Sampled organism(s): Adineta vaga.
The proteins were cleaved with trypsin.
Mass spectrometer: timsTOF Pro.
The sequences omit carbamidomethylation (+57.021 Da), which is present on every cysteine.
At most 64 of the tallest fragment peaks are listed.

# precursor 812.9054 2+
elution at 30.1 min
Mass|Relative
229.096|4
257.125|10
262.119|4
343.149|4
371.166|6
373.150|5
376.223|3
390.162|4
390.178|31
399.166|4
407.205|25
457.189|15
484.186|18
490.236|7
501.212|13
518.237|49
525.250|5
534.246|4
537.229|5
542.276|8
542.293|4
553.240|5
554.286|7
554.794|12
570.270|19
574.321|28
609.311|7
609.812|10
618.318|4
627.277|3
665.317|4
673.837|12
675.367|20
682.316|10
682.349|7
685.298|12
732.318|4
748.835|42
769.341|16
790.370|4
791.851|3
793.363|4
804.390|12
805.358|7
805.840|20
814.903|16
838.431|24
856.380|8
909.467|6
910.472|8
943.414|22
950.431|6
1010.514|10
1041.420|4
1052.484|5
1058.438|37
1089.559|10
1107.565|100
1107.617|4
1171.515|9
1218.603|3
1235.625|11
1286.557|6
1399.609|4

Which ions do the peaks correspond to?
257.13 int(QQ), 262.12 b2, 371.17 int(NQQ), 373.15 b3-NH3, 376.22 y4, 390.18 b3, 501.21 b4-NH3, 518.24 b4, 554.29 y11++, 574.32 y6, 609.31 y12-H2O++, 609.81 y12-H2O++ isotope, 618.32 y12++, 673.84 y13-NH3++, 675.37 y7, 682.35 y13++, 804.39 precursor-NH3++, 838.43 y8, 909.47 y9, 950.43 b8, 1010.51 y10, 1089.56 y11-H2O, 1107.57 y11, 1218.60 y12-NH3, 1235.63 y12

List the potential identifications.
  FNQQPTAYTPTASAK 99%